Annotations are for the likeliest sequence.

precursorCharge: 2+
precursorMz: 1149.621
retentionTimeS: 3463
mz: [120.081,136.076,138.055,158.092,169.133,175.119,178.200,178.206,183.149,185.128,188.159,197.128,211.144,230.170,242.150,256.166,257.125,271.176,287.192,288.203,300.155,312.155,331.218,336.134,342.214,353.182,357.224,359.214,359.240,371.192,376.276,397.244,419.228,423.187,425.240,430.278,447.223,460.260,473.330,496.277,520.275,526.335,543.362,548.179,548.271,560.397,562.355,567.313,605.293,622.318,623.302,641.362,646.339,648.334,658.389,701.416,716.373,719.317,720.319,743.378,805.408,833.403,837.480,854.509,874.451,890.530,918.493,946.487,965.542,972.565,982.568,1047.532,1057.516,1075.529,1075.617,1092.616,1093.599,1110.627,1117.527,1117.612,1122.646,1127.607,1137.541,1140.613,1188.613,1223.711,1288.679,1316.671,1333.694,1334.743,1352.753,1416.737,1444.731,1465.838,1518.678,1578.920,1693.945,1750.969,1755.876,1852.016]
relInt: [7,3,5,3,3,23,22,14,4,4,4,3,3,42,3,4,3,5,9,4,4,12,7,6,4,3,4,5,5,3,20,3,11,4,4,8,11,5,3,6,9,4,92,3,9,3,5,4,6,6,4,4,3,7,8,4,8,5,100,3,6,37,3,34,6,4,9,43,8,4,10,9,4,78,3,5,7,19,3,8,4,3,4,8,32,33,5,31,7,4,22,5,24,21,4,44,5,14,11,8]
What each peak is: 158.09 y1-17 | 169.13 internal-PV-28 | 175.12 y1 | 185.13 internal-LA | 197.13 internal-PV | 230.17 cleaved tag | 242.15 internal-IQ | 256.17 internal-LAA | 257.13 internal-QQ | 271.18 y2-17 | 287.19 b1 | 288.20 y2 | 300.16 internal-DLA | 312.16 internal-PVD | 342.21 y3-17 | 353.18 internal-EIQ-18 | 359.24 y3 | 371.19 internal-EIQ | 419.23 a2 | 425.24 internal-PVDL | 430.28 y4 | 447.22 b2 | 496.28 internal-PVDLA | 520.28 a3 | 526.34 y5-17 | 543.36 y5 | 548.27 b3 | 567.31 internal-PVDLAA | 605.29 b4 | 641.36 y6-17 | 658.39 y6 | 720.32 b5 | 805.41 a6 | 833.40 b6 | 837.48 y8-17 | 854.51 y8 | 918.49 a7 | 946.49 b7 | 965.54 y9-17 | 982.57 y9 | 1047.53 a8 | 1057.52 b8-18 | 1075.53 b8 | 1092.62 y10-18 | 1093.60 y10-17 | 1110.63 y10 | 1140.61 prec-18^2 | 1188.61 b9 | 1223.71 y11 | 1288.68 a10 | 1316.67 b10 | 1334.74 y12-18 | 1352.75 y12 | 1416.74 a11 | 1444.73 b11 | 1465.84 y13 | 1578.92 y14 | 1693.95 y15 | 1750.97 y16 | 1755.88 b14 | 1852.02 y17
Proposed peptides:
  [TMT6plex]-GC[Carbamidomethyl]TGDLLEIQQPVDLAALR, 0.99
Calculated mass: 2297.2252 Da
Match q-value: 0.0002
Precursor neutral mass: 2297.227 Da
Order not shown by the fragments: P12-V13

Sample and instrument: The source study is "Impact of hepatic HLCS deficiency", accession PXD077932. The sample is from Mus musculus. Sample details: run type: fraction series; material: liver; genotype: Hlcs floxed; time: 24 h fasted; tmt mix: eGFP-injected control and iCre-injected Hlcs liver knockout; fraction: 1. Digested with trypsin. Fragment spectra were generated by HCD and measured on Orbitrap Fusion Lumos.